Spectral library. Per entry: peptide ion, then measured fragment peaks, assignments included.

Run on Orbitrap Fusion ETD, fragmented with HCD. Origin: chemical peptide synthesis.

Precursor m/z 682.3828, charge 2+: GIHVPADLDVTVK
106.390	3	?
110.071	17	Imm-H
120.080	5	?
129.102	6	y1-H2O
136.076	6	?
143.117	2	a2
147.113	6	y1
147.415	3	?
175.118	2	?
178.220	3	?
183.149	3	?
201.123	3	int. VT
209.140	8	int. HV-CO
211.144	1	?
221.128	1	?
237.134	11	int. HV
244.166	2	?
246.181	3	y2
284.125	1	int. PAD
290.161	15	b3-H2O
308.171	84	b3
347.227	5	y3
379.246	11	a4
407.179	1	?
407.239	28	b4
407.297	1	?
446.297	6	y4
494.222	3	?
512.234	8	int. PADLD
597.331	7	y11++
611.306	6	int. PADLDV
664.860	1	?
674.407	4	y6
694.341	7	?
712.349	4	?
793.409	5	?
918.463	4	b9
957.523	100	y9
1056.595	14	y10
1100.584	2	?
Estimated confidence: 0.99

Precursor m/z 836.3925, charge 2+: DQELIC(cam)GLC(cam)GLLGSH
110.071	23	Imm-H
120.081	22	?
129.102	14	?
133.061	26	?
136.076	21	?
147.113	6	?
147.410	12	?
147.424	6	?
156.077	18	y1
173.128	5	?
175.118	10	?
178.216	17	?
183.149	14	?
199.180	5	?
201.123	12	?
211.144	10	?
215.139	5	int. EL-CO
227.065	17	b2-NH3
243.133	12	int. EL
244.092	80	b2
300.129	27	y3
331.143	10	int. IC(cam)G
356.109	6	b3-NH3
373.135	100	b3
413.215	23	y4
458.223	5	a4
469.192	10	b4-NH3
486.218	44	b4
583.318	21	y6
743.346	25	y7
772.394	20	?
856.430	6	y8
913.457	36	y9
1001.519	5	?
1054.082	6	?
1054.577	11	?
1056.473	10	?
1073.488	71	y10
1186.564	34	y11
1299.645	15	y12
Estimated confidence: 0.99